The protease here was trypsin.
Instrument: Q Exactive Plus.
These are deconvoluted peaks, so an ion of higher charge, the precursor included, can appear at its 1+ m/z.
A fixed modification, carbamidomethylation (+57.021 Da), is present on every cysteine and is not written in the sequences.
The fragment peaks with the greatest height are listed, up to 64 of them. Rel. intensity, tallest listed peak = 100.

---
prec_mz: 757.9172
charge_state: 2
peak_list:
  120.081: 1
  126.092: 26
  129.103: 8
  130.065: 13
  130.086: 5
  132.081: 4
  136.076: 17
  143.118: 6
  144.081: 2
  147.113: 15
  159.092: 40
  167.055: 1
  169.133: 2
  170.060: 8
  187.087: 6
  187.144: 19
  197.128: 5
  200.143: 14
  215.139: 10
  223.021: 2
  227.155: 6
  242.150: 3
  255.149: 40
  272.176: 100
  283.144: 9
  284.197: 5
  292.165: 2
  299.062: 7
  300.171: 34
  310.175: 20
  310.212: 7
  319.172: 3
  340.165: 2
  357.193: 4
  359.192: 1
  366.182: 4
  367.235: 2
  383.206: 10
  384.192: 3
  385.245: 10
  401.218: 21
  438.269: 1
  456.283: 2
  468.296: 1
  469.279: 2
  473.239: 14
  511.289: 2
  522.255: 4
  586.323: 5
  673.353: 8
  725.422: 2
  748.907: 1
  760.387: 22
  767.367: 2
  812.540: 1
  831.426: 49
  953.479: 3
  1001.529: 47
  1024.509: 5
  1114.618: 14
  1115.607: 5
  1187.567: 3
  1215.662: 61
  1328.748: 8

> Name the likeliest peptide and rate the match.
WLTLK[Acetyl]ASSLYYK
Conf.: probable

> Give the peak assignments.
[(126.092, "imm. K(ac)-17"), (129.103, "y1-18"), (130.086, "y1-17"), (136.076, "imm. Y"), (143.118, "imm. K(ac)"), (147.113, "y1"), (159.092, "imm. W"), (187.144, "int. LT-28"), (197.128, "int. LT-18"), (215.139, "int. LT"), (242.150, "int. K[Acetyl]A"), (272.176, "a2"), (284.197, "int. LK[Acetyl]"), (292.165, "y2-18"), (300.171, "b2"), (310.175, "y2"), (359.192, "int. ASSL"), (367.235, "int. TLK[Acetyl]-18"), (383.206, "b3-18"), (385.245, "int. TLK[Acetyl]"), (401.218, "b3"), (456.283, "int. TLK[Acetyl]A"), (473.239, "y3"), (586.323, "y4"), (673.353, "y5"), (748.907, "precursor-18^2+"), (760.387, "y6"), (831.426, "y7"), (1001.529, "y8"), (1114.618, "y9"), (1215.662, "y10"), (1328.748, "y11")]